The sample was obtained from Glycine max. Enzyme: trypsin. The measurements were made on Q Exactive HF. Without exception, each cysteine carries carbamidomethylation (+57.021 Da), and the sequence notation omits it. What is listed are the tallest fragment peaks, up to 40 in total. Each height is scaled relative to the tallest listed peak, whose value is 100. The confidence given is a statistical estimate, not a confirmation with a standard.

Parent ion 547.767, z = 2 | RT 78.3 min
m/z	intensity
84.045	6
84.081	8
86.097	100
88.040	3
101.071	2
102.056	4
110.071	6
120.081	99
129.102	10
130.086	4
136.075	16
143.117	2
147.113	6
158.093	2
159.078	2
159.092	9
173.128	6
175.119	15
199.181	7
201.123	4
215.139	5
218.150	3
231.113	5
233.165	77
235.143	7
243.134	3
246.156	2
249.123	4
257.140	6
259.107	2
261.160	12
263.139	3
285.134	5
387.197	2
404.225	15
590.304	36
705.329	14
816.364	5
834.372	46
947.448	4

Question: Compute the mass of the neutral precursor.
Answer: With 1.00728 as the proton mass, (m/z − 1.00728) × 2 = 1093.519 Da.

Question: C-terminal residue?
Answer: The residue is arginine (R).

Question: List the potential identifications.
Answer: FIEDWGTAR
ID confidence: 0.99

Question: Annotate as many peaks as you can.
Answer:
- 84.045: imm. E-H2O
- 86.097: imm. L/I
- 88.040: imm. D
- 102.056: imm. E
- 120.081: imm. F
- 158.093: y1-NH3
- 159.078: internal-GT
- 159.092: imm. W
- 175.119: y1
- 215.139: internal-IE-CO
- 233.165: a2
- 243.134: internal-IE
- 246.156: y2
- 261.160: b2
- 387.197: y4-NH3
- 404.225: y4
- 590.304: y5
- 705.329: y6
- 816.364: y7-H2O
- 834.372: y7

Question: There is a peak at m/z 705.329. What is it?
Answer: For m/z 705.329, the assignment is y6: the last 6 residues (DWGTAR), charge 1+.